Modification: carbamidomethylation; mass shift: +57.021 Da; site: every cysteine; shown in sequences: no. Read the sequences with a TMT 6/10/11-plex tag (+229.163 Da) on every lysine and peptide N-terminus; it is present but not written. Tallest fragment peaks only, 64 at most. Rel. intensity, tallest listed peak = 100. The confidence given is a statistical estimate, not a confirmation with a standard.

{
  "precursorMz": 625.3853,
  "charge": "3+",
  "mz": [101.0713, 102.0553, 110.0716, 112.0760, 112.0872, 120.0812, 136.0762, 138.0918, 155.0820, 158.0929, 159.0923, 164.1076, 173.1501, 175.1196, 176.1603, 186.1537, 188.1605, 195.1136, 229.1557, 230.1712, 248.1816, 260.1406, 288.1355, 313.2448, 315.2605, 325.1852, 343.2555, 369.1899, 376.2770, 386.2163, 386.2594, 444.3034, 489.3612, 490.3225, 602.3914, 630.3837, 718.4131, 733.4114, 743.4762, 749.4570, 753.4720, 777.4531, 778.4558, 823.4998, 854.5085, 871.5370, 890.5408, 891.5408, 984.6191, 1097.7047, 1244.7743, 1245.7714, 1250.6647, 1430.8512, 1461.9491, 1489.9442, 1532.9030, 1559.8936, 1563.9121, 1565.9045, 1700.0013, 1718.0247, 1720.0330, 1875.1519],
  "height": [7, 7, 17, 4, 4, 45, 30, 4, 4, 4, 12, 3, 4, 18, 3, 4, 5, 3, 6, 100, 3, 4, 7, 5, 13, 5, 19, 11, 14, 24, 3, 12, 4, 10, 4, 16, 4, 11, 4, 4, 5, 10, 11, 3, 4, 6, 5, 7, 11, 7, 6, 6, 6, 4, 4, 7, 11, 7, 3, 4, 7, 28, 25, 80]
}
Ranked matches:
1. LTWFLLQKPGGR (0.99)
Mods: only the fixed ones
Formula: C84[13C]8H146N20[15N]2O19
Error: -0.2 ppm
Source protein: A-kinase anchor protein 13 (AKAP13, Q12802)
Organism: Homo sapiens
Assigned peaks: 175.1196 [y1 +R], 386.2163 [y4 +PGG], 743.4762 [y5 +K], 871.5370 [y6 +Q], 984.6191 [y7 +L], 1097.7047 [y8 +L], 1244.7743 [y9 +F], 1430.8512 [y10 +W], 343.2555 [b1 +L], 444.3034 [b2 +T], 630.3837 [b3 +W], 777.4531 [b4 +F], 890.5408 [b5 +L], 158.0929 [y1-NH3], 369.1899 [y4-NH3], 854.5085 [y6-NH3], 315.2605 [a1], 602.3914 [a3], 749.4570 [a4], 101.0713 [Q immonium], 112.0872 [R-NH3 immonium], 120.0812 [F immonium], 159.0923 [W immonium], 230.1712 [whole tag], 1245.7714 [y9 M+1]

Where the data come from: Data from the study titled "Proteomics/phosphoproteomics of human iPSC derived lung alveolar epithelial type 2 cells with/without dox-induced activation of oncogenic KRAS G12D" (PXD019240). Organism: Homo sapiens. Sample conditions: strain: iPSC line with NKX2-1 GFP and SFTPC tdTomato reporters; material: iPSC-derived alveolar epithelial type 2 cells; genotype: doxycycline-inducible KRAS G12D in AAVS1; extract: whole proteome; tmt mix: doxycycline vs vehicle. The proteins were cleaved with trypsin. The peptides were measured on Q Exactive HF-X. The peak lists were processed by MaxQuant, which moves fragments of known charge to their 1+ m/z.